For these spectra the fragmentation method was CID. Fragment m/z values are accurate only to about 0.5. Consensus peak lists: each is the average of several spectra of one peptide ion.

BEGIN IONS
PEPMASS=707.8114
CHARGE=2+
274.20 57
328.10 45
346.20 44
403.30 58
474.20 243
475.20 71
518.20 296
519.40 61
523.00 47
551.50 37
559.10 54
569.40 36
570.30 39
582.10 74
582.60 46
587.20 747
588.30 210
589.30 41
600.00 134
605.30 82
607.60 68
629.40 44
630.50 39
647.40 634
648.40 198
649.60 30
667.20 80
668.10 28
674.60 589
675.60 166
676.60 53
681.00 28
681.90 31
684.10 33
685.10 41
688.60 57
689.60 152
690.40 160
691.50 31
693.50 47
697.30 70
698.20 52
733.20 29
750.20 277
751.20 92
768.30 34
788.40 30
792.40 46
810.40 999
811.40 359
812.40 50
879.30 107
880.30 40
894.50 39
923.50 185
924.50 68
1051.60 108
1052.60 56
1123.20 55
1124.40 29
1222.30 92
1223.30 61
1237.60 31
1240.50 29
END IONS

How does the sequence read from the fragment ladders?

Converting the precursor at m/z 707.8114 (2+) to neutral mass gives 1413.608 Da.

y series, read from the C-terminus, starting from water plus a proton (19.018):
y2 274.20: +255.18 = perhaps R + V (order unknown)
y3 403.30: +129.10 = E
y4 518.20: +114.90 = D
y5 647.40: +129.20 = E
y6 810.40: +163.00 = Y
y7 923.50: +113.10 = L/I
y8 1051.60: +128.10 = K/Q
From the last y ion to the whole peptide (MH+): 363.02 = unidentified residues

The b-ion series, read from the N-terminus, with a start of 1.007 (one proton):
b 605.30: +604.29 = unidentified residues
b 768.30: +163.00 = Y
b 1240.50: +472.20 = unidentified residues
From the final b ion to the full peptide (MH+, water subtracted): 156.10 = R

b 1240.50 plus y 274.20 differs from the neutral mass plus two protons by 99.08 = V

So far the sequence reads [gap 363.02](K/Q)LYEDEVR, with masses in place of the unread parts. Any L could be I.

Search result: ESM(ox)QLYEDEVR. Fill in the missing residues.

ESM(ox) weighs 363.110, for the gap of 363.02.
Its calculated mass is 1413.608 Da, and the precursor gives 1413.608.

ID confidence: 99%
Labelled peaks: y6 (810.40) | b5-H2O (587.20) | y5 (647.40) | y6 13C (811.40) | y4 (518.20) | b4-H2O (474.20) | y5 13C (648.40) | y7 (923.50) | y9++ (600.00) | y8 (1051.60) | b7-H2O (879.30) | b5 (605.30) | y7 13C (924.50) | y3 (403.30) | y2 (274.20) | y8 13C (1052.60) | y6-H2O (792.40) | y5-H2O (629.40) | b3-H2O (346.20) | b6 (768.30) | b10 (1240.50)